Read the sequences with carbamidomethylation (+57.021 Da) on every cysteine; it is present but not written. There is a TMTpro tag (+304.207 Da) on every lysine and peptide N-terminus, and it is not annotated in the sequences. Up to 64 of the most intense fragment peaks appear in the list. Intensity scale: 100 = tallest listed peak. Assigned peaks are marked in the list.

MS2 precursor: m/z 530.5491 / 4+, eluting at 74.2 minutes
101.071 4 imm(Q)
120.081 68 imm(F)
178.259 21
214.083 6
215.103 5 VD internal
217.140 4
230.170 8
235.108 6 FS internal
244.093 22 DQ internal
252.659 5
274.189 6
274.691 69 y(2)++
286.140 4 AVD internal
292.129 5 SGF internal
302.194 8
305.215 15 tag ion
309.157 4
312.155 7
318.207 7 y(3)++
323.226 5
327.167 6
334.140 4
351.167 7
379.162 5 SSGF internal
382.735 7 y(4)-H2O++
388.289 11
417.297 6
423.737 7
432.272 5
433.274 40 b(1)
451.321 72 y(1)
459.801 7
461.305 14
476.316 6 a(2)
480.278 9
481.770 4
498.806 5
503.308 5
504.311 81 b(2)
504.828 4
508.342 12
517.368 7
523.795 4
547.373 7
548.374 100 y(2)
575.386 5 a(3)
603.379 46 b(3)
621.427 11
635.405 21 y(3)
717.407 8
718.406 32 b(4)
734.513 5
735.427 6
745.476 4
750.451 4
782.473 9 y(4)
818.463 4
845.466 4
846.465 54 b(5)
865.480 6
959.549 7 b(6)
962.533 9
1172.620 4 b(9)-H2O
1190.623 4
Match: QAVDQISSGFFSPK
ID confidence: secure
PTMs: only the fixed ones
Elemental formula: C84[13C]14H153N19[15N]4O28
Calculated monoisotopic mass: 2118.1607 Da
Mass error: +3.1 ppm
From protein: Glycogen phosphorylase, brain form (Pygb, Q8CI94)
Position in protein: 741-754
Organism: Mus musculus
Precursor neutral mass: 2118.167 Da
Residues the ladder does not order: S7-F10

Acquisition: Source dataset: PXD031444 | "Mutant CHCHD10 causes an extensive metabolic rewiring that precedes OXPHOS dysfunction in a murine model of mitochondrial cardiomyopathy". Source organism: Mus musculus. Heart tissue was minced, homogenized and lysed in 9 M urea, 50 mM Tris pH 8 with phosphatase and protease inhibitors. LC-MS/MS was run on an Orbitrap Fusion Lumos. The sample: material: heart. The protease used was trypsin. Instrument: Orbitrap Fusion Lumos; fragmentation: HCD.